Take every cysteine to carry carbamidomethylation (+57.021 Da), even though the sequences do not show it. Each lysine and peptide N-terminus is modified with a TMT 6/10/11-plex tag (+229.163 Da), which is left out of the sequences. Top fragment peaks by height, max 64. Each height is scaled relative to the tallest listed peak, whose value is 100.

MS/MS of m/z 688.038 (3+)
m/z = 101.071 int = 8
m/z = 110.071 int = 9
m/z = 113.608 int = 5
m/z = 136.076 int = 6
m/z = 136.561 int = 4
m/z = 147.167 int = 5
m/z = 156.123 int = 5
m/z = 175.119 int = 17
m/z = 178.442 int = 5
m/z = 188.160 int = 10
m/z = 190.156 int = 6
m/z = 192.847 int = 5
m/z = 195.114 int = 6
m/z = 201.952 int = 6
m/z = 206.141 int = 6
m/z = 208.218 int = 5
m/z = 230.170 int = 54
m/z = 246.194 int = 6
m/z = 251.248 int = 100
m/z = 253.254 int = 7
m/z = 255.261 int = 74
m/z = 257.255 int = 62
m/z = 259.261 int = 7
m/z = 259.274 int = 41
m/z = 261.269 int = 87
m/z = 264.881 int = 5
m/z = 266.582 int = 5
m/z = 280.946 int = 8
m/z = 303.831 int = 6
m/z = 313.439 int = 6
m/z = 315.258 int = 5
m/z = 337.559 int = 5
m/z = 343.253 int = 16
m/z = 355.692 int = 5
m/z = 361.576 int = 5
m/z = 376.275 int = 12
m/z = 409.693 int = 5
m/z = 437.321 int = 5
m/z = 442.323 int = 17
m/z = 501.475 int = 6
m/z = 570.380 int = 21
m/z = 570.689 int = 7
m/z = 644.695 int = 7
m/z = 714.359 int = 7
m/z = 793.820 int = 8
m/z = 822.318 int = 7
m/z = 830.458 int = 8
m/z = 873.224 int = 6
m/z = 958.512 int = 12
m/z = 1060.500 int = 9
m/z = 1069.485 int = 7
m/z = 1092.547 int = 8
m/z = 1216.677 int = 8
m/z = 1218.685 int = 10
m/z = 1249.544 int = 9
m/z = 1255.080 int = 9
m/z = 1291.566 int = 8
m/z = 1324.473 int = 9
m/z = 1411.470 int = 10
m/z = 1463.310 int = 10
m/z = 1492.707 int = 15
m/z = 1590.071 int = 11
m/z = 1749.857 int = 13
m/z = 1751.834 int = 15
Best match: LVQMEQEQAEKDR, 90%
Modified residues: only the fixed ones; Calculated monoisotopic mass: 2061.0930 Da; Matched intensity: 19%; Bonds covered: 6 of 12; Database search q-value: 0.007; Protein match: IQ motif and ankyrin repeat domain-containing protein (MGAL_10B043420, A0A8B6H5N0); Precursor neutral mass: 2061.092 Da
Marked peaks:
m/z = 101.071 int = 8 id = Q immonium
m/z = 110.071 int = 9 id = ?
m/z = 113.608 int = 5 id = ?
m/z = 136.076 int = 6 id = ?
m/z = 136.561 int = 4 id = ?
m/z = 147.167 int = 5 id = ?
m/z = 156.123 int = 5 id = ?
m/z = 175.119 int = 17 id = y(1)+
m/z = 178.442 int = 5 id = ?
m/z = 188.160 int = 10 id = ?
m/z = 190.156 int = 6 id = ?
m/z = 192.847 int = 5 id = ?
m/z = 195.114 int = 6 id = ?
m/z = 201.952 int = 6 id = ?
m/z = 206.141 int = 6 id = ?
m/z = 208.218 int = 5 id = ?
m/z = 230.170 int = 54 id = intact tag
m/z = 246.194 int = 6 id = ?
m/z = 251.248 int = 100 id = ?
m/z = 253.254 int = 7 id = ?
m/z = 255.261 int = 74 id = ?
m/z = 257.255 int = 62 id = ?
m/z = 259.261 int = 7 id = ?
m/z = 259.274 int = 41 id = ?
m/z = 261.269 int = 87 id = ?
m/z = 264.881 int = 5 id = ?
m/z = 266.582 int = 5 id = ?
m/z = 280.946 int = 8 id = ?
m/z = 303.831 int = 6 id = ?
m/z = 313.439 int = 6 id = ?
m/z = 315.258 int = 5 id = a(1)+
m/z = 337.559 int = 5 id = ?
m/z = 343.253 int = 16 id = b(1)+
m/z = 355.692 int = 5 id = ?
m/z = 361.576 int = 5 id = ?
m/z = 376.275 int = 12 id = ?
m/z = 409.693 int = 5 id = ?
m/z = 437.321 int = 5 id = ?
m/z = 442.323 int = 17 id = b(2)+
m/z = 501.475 int = 6 id = ?
m/z = 570.380 int = 21 id = b(3)+
m/z = 570.689 int = 7 id = ?
m/z = 644.695 int = 7 id = ?
m/z = 714.359 int = 7 id = ?
m/z = 793.820 int = 8 id = ?
m/z = 822.318 int = 7 id = ?
m/z = 830.458 int = 8 id = b(5)+
m/z = 873.224 int = 6 id = ?
m/z = 958.512 int = 12 id = b(6)+
m/z = 1060.500 int = 9 id = ?
m/z = 1069.485 int = 7 id = ?
m/z = 1092.547 int = 8 id = ?
m/z = 1216.677 int = 8 id = ?
m/z = 1218.685 int = 10 id = ?
m/z = 1249.544 int = 9 id = ?
m/z = 1255.080 int = 9 id = ?
m/z = 1291.566 int = 8 id = ?
m/z = 1324.473 int = 9 id = ?
m/z = 1411.470 int = 10 id = ?
m/z = 1463.310 int = 10 id = ?
m/z = 1492.707 int = 15 id = y(10)+
m/z = 1590.071 int = 11 id = ?
m/z = 1749.857 int = 13 id = ?
m/z = 1751.834 int = 15 id = ?

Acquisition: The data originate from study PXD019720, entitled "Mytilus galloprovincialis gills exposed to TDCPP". The biological source of the sample is Mytilus galloprovincialis. Sample details: run type: fraction series; material: gills; mixed conditions: control, solvent control (acetone) and TDCPP 10 µg/L at 7 and 28 days; extract: high pH reversed-phase peptide fraction; fraction: fraction 3. Digestion enzyme: trypsin. Acquisition was done on LTQ Orbitrap Elite.